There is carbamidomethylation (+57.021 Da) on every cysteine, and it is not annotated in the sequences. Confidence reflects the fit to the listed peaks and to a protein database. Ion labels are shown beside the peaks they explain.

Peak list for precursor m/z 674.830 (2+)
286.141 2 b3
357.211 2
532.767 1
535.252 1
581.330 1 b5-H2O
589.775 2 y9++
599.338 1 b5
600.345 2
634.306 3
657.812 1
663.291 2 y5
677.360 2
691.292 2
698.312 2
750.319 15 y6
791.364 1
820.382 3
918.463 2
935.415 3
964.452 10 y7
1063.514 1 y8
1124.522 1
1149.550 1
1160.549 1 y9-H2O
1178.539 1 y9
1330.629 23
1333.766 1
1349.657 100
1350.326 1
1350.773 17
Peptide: GLDVK[+86.0368]SEACQR (prob. 0.90)
Intensity explained: 18%; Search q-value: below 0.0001; Stretches of unproven order: G1-L2, E7-R11

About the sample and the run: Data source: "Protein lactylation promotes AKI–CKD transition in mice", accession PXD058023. The sample under study is from Mus musculus. The sample: material: kidney. Protease: trypsin. Data were collected on timsTOF Pro. Where isotope peaks gave a fragment's charge, it was converted to its singly charged m/z.